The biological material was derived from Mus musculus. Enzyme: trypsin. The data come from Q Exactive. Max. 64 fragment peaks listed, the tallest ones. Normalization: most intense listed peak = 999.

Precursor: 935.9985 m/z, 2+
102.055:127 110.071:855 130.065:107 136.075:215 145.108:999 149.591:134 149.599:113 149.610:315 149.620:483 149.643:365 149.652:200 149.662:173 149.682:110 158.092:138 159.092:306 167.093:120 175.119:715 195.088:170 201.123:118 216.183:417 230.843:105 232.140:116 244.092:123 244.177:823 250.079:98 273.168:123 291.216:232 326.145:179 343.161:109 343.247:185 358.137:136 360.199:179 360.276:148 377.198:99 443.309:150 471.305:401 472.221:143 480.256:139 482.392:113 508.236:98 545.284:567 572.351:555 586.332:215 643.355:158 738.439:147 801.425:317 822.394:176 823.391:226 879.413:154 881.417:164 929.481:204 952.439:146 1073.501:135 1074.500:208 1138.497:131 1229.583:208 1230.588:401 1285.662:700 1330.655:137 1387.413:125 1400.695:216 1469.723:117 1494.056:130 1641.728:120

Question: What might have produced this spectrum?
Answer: (+144.10)-VVQN(+0.98)GWIQGGDIVQGR (0.99)

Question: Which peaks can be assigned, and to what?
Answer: 145.108 [tag ion], 158.092 [y1-NH3], 159.092 [imm W], 175.119 [y1], 216.183 [a1], 232.140 [y2], 244.177 [b1], 343.161 [VQN(+0.98) internal], 343.247 [b2], 358.137 [QGGD internal], 360.199 [y3], 443.309 [a3], 471.305 [b3], 472.221 [N(+0.98)GWI internal], 572.351 [y5], 586.332 [b4], 643.355 [b5], 801.425 [y8], 929.481 [y9], 1285.662 [y12], 1400.695 [y13]

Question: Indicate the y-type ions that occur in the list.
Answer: y1, y2, y3, y5, y8, y9, y12 and y13.

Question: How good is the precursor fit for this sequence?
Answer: The theoretical value, m/z 935.9982, yields a relative error of +0.3 ppm.

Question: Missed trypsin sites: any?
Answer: Missed cleavages: none.

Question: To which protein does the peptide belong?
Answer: Probable inactive peptidyl-prolyl cis-trans isomerase-like 6 (Ppil6, Q9D6D8), residues 203 to 218.